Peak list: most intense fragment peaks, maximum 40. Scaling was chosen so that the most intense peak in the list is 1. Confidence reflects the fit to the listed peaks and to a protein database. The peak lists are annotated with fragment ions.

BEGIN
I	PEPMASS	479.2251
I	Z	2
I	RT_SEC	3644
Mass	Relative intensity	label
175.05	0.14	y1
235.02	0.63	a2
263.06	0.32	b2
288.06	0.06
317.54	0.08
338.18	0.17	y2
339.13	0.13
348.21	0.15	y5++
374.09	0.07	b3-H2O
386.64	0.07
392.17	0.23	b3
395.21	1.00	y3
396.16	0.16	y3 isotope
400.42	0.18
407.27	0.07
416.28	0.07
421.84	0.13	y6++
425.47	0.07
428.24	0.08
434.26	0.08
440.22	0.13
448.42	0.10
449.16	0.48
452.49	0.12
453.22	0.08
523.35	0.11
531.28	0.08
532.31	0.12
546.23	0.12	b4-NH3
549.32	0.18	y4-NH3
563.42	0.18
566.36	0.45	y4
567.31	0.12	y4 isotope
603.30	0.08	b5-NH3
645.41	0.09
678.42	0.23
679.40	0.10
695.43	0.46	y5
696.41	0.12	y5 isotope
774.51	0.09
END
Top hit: DFEK[+43.0058]GYR
Confidence: 90%
Mods: carbamylation on K4 | Chemical formula: C42H60N12O14 | Explained intensity: 62% | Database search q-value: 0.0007 | Order taken from the database: none

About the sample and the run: Species in the dataset: Triticum aestivum and [Pennisetum] glaucum subsp. monodii. Sample conditions: extract: total protein, SDS-PAGE pre-fractionated, in-gel tryptic digest. Proteins were digested with trypsin. Mass spectrometer: LTQ Orbitrap Elite. Fragmentation method: CID. Low-resolution MS/MS; allow 0.5 m/z on fragment masses.